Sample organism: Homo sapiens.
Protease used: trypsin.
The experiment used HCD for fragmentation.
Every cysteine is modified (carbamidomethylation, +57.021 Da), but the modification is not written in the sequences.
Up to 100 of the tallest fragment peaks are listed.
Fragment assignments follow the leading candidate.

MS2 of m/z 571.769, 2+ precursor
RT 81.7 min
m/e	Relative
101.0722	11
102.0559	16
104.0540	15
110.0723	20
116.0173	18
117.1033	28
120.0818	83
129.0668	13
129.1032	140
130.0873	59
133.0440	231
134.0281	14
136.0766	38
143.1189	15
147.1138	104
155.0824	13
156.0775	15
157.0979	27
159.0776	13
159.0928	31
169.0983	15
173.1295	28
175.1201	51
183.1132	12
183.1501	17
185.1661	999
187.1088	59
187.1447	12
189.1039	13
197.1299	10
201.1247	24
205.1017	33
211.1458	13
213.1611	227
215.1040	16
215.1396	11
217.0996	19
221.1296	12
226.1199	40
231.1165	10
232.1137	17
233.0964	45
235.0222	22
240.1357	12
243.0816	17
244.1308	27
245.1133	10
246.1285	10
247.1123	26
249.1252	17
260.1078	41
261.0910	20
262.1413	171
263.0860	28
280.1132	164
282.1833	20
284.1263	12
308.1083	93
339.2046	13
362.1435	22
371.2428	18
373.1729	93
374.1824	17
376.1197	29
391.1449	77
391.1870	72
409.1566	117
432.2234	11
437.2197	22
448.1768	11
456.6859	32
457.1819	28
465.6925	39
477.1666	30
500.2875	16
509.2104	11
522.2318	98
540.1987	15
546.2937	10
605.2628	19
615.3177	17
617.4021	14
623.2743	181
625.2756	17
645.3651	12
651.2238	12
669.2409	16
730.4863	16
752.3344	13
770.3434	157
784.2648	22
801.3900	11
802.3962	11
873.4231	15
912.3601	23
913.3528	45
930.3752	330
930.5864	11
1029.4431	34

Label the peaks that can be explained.
147.1138 (y1 +K); 262.1413 (y2 +D); 391.1870 (y3 +E); 623.2743 (y5 +TM); 770.3434 (y6 +F); 930.3752 (y7 +C); 465.6925 (y7 2+); 1029.4431 (y8 +V); 213.1611 (b2 +LV); 129.1032 (y1-H2O); 130.0873 (y1-NH3); 244.1308 (y2-H2O); 245.1133 (y2-NH3); 373.1729 (y3-H2O); 605.2628 (y5-H2O); 752.3344 (y6-H2O); 912.3601 (y7-H2O); 913.3528 (y7-NH3); 456.6859 (y7-H2O 2+); 457.1819 (y7-NH3 2+); 185.1661 (a2); 205.1017 (TM-CO internal); 221.1296 (FT-CO internal); 231.1165 (FT-H2O internal); 232.1137 (VC-CO internal); 233.0964 (TM internal); 243.0816 (ME-H2O internal); 249.1252 (FT internal); 260.1078 (VC internal); 261.0910 (ME internal); 280.1132 (CF-CO internal); 308.1083 (CF internal); 376.1197 (MED internal); 391.1449 (CFT-H2O internal); 409.1566 (CFT internal); 477.1666 (TMED internal); 509.2104 (FTME internal); 540.1987 (CFTM internal); 102.0559 (immonium E); 104.0540 (immonium M); 120.0818 (immonium F); 133.0440 (immonium C(cam))

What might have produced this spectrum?
LVCFTMEDK - 0.99

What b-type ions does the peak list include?
b2.

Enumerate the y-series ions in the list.
y1, y2, y3, y5, y6, y7 and y8.